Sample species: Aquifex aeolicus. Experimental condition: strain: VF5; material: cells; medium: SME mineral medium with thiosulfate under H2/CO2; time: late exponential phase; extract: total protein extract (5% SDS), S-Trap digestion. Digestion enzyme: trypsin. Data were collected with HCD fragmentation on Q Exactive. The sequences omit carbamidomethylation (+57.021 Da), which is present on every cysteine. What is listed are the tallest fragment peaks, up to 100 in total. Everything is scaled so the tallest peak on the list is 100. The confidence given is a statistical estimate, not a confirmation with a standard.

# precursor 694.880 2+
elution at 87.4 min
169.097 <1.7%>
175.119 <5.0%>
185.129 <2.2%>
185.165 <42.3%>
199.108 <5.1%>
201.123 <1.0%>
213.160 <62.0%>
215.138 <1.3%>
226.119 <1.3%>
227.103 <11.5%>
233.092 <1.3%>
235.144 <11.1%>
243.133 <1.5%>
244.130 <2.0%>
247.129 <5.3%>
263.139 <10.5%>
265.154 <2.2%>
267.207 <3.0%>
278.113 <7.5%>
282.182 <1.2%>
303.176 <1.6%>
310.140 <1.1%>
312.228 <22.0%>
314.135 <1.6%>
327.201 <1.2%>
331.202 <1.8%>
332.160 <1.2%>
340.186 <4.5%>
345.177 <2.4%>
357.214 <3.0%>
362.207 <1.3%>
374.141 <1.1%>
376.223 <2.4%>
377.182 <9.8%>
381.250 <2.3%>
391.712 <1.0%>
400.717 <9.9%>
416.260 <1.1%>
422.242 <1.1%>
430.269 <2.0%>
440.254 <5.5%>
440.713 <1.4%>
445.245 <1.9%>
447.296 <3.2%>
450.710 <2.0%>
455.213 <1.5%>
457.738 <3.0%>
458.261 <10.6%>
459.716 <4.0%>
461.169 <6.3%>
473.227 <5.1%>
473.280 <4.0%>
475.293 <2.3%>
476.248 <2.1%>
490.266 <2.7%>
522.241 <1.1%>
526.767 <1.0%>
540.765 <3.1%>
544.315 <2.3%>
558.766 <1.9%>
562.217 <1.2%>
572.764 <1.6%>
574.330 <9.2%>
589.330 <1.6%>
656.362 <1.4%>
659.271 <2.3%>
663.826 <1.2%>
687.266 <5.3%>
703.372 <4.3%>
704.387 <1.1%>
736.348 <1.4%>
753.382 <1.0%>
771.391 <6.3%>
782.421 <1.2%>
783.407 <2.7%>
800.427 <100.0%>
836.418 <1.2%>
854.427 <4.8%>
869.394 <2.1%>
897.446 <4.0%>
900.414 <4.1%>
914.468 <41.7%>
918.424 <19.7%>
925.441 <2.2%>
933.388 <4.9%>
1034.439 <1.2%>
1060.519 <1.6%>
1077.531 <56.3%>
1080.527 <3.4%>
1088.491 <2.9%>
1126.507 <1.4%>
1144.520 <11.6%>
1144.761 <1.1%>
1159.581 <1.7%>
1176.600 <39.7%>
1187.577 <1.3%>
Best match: VIVYNPETGLQR
ID confidence: 0.99
Close rivals: none
Mods: none; Theoretical neutral mass: 1387.7460 Da; Bonds covered: 10 of 11; Protein: DNA-directed RNA polymerase subunit beta' (rpoC, O67763); Residues: 1360-1371; Residues whose order the peaks leave open: V1-I2
Marked peaks: y1 = 175.119 | a2 = 185.165 | internal-PE-CO = 199.108 | b2 = 213.160 | internal-PE = 227.103 | internal-VY-CO = 235.144 | internal-VY = 263.139 | internal-YN = 278.113 | y2 = 303.176 | b3 = 312.228 | internal-IVY = 376.223 | internal-VYN = 377.182 | y7-H2O++ = 391.712 | y7++ = 400.717 | y3 = 416.260 | a4 = 447.296 | y8++ = 457.738 | y4 = 473.280 | b4 = 475.293 | internal-IVYN = 490.266 | y5 = 574.330 | b5 = 589.330 | y6 = 703.372 | y7-H2O = 782.421 | y7 = 800.427 | y8-NH3 = 897.446 | y8 = 914.468 | y9 = 1077.531 | y10-NH3 = 1159.581 | y10 = 1176.600
Probable second peptide in the scan: KDITPTDM(+15.99)PELD [z=2] - b2 = 244.130 | y2 = 247.129 | b3 = 357.214 | b4 = 458.261 | y4 = 473.227 | b6 = 656.362 | b7 = 771.391 | b8 = 918.424 | y8 = 933.388 | y9 = 1034.439 | b10 = 1144.520